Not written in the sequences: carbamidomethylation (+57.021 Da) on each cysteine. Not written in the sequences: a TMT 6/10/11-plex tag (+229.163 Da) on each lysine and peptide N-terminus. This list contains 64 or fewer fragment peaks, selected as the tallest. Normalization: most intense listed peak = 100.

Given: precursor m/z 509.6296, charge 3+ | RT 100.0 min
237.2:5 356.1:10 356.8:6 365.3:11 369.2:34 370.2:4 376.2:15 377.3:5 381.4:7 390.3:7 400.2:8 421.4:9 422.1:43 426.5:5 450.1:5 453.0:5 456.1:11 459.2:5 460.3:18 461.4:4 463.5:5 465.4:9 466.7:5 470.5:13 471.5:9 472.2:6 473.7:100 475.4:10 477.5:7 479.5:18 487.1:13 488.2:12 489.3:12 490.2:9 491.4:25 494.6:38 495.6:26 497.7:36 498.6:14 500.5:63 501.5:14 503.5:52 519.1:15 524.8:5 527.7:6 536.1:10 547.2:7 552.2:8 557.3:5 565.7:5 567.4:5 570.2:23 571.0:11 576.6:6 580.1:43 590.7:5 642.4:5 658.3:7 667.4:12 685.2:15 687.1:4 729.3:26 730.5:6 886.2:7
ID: LTLTALDGGSPPR
Assignment confidence: 99%
Mods: only the fixed ones
Molecular formula: C64[13C]4H116N17[15N]O21
Precursor error: +0.2 ppm
Backbone bonds with an ion: 7 of 12
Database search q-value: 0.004
Residues whose order the peaks leave open: L1-L3, P11-R13
Assignments:
369.2 → y3
456.1 → y4
570.2 → y6
685.2 → y7
400.2 → y8++
557.3 → b3
658.3 → b4
729.3 → b5
365.3 → b5++
422.1 → b6++
479.5 → b7++
536.1 → b9++
580.1 → b10++
552.2 → y6-H2O
503.5 → precursor-H2O+++
370.2 → y3 isotope
730.5 → b5 isotope

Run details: Sample organism: Homo sapiens. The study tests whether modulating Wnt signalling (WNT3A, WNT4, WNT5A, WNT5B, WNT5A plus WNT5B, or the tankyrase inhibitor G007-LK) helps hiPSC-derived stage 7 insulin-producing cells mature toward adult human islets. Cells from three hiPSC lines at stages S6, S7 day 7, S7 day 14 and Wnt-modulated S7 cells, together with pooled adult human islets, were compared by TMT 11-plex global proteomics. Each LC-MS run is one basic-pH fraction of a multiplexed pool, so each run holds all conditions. Conditions of this sample: run type: fraction series; material: hiPSC-derived pancreatic endocrine cells and adult pancreatic islets (mixed in TMT pool); extract: basic pH reversed-phase peptide fraction. The peptides result from digestion with trypsin. Setup: Orbitrap Fusion, CID. Fragment tolerance: 0.5 m/z.